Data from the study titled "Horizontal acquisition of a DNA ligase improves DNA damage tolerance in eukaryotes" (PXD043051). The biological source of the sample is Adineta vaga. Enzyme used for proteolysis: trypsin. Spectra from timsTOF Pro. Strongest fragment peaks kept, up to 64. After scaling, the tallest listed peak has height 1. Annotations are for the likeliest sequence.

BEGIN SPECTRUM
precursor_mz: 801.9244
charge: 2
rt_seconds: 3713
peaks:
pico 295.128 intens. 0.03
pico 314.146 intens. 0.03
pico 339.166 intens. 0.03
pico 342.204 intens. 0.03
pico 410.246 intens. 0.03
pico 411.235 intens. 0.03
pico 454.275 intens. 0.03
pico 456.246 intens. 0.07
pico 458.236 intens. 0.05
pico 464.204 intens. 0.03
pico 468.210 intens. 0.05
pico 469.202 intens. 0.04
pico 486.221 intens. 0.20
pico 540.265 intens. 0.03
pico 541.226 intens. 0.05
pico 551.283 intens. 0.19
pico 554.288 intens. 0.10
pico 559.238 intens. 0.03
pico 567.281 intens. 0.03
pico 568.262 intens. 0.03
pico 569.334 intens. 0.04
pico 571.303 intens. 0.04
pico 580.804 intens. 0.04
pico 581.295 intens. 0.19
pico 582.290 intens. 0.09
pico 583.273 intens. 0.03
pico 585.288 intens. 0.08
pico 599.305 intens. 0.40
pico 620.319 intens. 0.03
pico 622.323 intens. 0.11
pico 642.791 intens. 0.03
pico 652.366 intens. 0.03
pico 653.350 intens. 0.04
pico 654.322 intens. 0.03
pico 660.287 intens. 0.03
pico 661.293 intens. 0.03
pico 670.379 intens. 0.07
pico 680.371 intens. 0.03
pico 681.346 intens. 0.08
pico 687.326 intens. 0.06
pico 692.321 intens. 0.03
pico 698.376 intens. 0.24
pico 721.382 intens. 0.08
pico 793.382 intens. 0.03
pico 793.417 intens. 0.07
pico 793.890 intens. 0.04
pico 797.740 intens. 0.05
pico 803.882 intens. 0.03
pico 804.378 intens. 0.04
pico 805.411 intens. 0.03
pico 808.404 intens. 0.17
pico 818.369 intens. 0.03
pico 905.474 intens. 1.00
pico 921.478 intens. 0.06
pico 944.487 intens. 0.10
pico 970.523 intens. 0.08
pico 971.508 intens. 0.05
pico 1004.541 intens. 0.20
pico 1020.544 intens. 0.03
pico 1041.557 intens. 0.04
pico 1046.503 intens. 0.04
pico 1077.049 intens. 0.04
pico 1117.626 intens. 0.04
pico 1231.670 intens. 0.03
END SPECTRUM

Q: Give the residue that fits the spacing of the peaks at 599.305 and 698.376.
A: The gap comes to 99.071. The residue that fits is valine (V), residue mass 99.068.

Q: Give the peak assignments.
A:
  551.283 y5
  622.323 y6
  721.382 y7
  905.474 y9
  1004.541 y10
  1117.626 y11
  1231.670 y12
  486.221 b4
  599.305 b5
  698.376 b6
  468.210 b4-H2O
  581.295 b5-H2O
  680.371 b6-H2O
  681.346 b6-NH3
  670.379 a6
  793.417 precursor-NH3²⁺
  456.246 int ENLV

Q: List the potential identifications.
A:
#1 EIENLVPSVAPYGSK, 99%